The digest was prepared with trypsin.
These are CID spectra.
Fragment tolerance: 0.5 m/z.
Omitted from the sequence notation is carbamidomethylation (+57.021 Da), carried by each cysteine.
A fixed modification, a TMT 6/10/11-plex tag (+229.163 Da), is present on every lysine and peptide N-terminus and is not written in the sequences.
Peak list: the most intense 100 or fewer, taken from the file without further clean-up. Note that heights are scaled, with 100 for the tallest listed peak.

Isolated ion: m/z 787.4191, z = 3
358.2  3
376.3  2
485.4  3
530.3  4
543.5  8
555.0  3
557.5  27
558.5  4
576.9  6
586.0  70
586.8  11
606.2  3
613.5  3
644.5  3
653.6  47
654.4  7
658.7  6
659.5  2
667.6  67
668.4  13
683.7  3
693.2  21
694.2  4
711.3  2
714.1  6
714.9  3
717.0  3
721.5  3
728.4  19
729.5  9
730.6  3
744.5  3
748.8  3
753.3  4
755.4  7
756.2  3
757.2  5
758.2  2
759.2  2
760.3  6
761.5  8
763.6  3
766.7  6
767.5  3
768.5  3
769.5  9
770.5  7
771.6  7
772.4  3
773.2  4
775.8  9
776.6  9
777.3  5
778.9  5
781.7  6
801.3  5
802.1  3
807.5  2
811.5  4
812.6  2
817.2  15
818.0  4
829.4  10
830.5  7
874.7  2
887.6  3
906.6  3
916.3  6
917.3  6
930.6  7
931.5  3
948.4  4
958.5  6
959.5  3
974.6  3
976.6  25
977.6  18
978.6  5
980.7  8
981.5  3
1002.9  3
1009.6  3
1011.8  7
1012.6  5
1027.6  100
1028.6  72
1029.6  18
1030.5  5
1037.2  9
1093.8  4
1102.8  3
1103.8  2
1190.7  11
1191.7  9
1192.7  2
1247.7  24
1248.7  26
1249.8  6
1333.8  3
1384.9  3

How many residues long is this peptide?
Residues: 19.

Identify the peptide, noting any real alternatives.
ALAQDTFHGYPGITEELLR (prob. 99%)

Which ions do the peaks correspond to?
mz,ion
485.4,b3
530.3,y4
557.5,b8²⁺
586.0,b9²⁺
667.6,b10²⁺
693.2,y12²⁺
728.4,b5
729.5,b5 iso1
811.5,b6-H2O
812.6,b6-H2O iso1
817.2,y14²⁺
829.4,b6
930.6,y8
931.5,y8 iso1
976.6,b7
977.6,b7 iso1
980.7,b16²⁺
1027.6,y9
1028.6,y9 iso1
1037.2,b17²⁺
1190.7,y10
1191.7,y10 iso1
1247.7,y11